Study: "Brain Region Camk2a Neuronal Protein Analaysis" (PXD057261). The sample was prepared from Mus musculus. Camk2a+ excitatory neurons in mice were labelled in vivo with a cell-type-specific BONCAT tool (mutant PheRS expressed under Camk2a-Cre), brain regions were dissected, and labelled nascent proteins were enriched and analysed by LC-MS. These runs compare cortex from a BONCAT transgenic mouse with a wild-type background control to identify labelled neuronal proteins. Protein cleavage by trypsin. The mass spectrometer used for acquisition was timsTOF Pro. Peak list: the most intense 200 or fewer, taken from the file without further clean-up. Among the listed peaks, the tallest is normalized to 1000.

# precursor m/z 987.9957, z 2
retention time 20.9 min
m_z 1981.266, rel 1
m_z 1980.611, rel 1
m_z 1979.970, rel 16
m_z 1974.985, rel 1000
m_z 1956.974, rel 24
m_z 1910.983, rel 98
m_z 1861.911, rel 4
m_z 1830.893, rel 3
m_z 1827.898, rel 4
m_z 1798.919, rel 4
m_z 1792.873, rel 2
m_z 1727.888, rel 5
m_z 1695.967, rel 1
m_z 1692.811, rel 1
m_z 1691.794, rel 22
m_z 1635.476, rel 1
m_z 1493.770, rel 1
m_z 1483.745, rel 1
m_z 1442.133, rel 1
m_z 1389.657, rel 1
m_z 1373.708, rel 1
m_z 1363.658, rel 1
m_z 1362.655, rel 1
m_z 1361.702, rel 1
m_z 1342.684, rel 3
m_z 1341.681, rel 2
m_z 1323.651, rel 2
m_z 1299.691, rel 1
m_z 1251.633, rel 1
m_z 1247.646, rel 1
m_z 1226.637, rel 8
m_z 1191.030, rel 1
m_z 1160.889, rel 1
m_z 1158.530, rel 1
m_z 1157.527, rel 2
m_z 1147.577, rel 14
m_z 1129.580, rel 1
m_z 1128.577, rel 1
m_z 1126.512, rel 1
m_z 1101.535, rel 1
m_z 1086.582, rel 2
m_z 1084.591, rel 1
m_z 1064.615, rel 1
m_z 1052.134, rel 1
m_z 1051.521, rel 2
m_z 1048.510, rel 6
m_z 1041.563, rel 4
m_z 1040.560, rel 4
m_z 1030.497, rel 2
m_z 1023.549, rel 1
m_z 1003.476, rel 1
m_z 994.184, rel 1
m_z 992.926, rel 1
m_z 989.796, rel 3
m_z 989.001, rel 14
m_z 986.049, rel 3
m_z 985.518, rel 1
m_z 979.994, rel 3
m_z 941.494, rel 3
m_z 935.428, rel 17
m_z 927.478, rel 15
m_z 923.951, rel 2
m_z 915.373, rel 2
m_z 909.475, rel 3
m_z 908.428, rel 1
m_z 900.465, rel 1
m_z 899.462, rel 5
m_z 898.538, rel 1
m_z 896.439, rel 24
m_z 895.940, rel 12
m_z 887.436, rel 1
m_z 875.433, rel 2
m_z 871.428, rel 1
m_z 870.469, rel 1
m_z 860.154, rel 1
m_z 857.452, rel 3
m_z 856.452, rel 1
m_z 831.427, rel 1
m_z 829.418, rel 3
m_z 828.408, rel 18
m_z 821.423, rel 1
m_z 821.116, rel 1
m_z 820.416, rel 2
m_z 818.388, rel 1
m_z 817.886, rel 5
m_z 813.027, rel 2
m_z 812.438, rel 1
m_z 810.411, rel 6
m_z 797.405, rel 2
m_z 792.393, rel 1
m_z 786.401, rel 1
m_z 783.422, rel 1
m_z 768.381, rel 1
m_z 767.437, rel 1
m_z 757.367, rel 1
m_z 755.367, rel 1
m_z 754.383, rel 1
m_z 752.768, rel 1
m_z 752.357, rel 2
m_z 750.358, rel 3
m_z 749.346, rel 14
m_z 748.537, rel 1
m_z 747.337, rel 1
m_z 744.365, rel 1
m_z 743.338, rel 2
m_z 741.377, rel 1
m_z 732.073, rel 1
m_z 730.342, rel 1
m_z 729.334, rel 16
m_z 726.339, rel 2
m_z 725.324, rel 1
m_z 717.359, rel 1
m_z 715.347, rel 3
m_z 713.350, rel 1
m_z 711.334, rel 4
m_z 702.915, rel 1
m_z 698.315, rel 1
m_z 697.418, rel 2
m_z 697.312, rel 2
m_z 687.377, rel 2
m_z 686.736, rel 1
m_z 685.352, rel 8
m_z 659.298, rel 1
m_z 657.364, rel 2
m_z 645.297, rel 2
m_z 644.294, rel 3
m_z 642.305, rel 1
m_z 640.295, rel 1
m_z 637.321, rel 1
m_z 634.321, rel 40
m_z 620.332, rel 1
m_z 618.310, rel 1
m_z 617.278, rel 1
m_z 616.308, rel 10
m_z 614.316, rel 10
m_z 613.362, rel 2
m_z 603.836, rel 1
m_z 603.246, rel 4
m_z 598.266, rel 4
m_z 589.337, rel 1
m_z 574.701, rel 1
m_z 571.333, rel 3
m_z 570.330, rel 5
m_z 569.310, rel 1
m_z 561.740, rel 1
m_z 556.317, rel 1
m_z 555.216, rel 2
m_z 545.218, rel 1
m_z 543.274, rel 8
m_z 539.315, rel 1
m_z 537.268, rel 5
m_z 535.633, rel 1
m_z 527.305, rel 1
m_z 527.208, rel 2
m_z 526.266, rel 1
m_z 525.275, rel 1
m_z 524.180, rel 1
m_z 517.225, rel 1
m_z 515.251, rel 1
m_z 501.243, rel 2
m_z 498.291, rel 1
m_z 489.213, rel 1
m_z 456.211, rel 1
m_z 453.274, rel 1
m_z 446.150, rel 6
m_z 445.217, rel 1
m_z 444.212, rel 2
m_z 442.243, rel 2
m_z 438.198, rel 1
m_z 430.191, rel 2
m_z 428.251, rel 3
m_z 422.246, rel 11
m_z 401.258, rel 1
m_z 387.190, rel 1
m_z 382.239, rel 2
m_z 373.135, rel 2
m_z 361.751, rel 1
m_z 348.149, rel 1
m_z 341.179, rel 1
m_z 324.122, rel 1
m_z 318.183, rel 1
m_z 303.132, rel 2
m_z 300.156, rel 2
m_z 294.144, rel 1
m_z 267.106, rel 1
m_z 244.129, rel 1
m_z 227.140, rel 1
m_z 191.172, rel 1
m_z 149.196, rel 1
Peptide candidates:
  IAVGSDADVVIWDPDKM[+15.9949]K [90%]
Precursor error: +0.0 ppm
Source protein: Dihydropyrimidinase-related protein 1 (Crmp1, P97427)
Position in protein: 401-418
Precursor neutral mass: 1973.977 Da
Residues the ladder does not order: M17-K18
Annotation:
294.14 → y2
422.25 → y3
537.27 → y4
634.32 → y5
749.35 → y6
935.43 → y7
1048.51 → y8
1147.58 → y9
817.89 → y14++
1691.79 → y15
895.94 → y16++
1861.91 → y17
428.25 → b5
543.27 → b6
614.32 → b7
729.33 → b8
828.41 → b9
927.48 → b10
1040.56 → b11
1226.64 → b12
1341.68 → b13
616.31 → y5-H2O
685.35 → y6-CH4SO
871.43 → y7-CH4SO
1030.50 → y8-H2O
1483.75 → y13-CH4SO
887.44 → y16-NH3++
525.28 → b6-H2O
711.33 → b8-H2O
810.41 → b9-H2O
909.48 → b10-H2O
1323.65 → b13-H2O
1974.99 → precursor
730.34 → b8 isotope
818.39 → y14++ isotope
829.42 → b9 isotope
896.44 → y16++ isotope
1041.56 → b11 isotope
1342.68 → b13 isotope
1692.81 → y15 isotope